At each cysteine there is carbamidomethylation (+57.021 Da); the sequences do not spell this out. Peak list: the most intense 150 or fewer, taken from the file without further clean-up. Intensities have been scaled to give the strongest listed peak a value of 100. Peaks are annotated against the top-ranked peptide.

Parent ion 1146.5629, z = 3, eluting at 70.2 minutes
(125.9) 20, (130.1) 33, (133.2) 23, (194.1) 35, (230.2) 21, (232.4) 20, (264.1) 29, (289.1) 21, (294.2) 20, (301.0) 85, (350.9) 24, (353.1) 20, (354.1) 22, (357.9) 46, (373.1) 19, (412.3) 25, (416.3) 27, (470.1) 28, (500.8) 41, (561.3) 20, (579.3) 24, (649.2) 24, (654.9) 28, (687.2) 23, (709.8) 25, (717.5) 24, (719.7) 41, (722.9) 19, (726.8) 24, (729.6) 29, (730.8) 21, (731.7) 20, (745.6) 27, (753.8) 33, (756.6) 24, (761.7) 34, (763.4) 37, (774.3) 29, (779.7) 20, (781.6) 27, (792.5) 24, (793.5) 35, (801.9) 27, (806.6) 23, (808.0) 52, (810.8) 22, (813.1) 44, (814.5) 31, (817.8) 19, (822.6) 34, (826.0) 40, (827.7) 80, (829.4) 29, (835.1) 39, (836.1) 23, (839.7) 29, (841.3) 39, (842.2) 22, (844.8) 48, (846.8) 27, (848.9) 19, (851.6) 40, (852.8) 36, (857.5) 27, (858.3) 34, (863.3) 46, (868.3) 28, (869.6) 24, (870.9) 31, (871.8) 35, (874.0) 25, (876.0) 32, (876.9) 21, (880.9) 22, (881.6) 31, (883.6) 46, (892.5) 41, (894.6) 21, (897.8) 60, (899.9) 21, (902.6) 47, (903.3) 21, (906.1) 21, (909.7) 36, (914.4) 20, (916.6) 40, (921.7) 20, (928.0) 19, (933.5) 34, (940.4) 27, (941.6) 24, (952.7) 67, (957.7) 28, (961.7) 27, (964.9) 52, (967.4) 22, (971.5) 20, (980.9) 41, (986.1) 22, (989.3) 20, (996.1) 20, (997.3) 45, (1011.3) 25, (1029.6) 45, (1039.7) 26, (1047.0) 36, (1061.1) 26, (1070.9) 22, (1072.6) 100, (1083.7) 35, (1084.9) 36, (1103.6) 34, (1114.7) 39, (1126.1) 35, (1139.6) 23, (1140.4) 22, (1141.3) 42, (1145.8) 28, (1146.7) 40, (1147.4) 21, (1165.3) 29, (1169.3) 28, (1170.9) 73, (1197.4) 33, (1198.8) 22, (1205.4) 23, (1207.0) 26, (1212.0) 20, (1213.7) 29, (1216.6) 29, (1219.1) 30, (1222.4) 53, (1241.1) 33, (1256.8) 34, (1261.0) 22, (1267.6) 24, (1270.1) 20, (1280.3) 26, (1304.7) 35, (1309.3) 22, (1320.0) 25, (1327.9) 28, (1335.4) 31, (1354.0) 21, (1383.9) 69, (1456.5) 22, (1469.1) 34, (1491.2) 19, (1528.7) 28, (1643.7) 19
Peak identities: no ion series assigned
Top hit: no reliable match
Observed mass: 3436.667 Da

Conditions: Proteolysis: trypsin. Instrument: Orbitrap Fusion, HCD. MS2 resolution: low (0.5 m/z tolerance).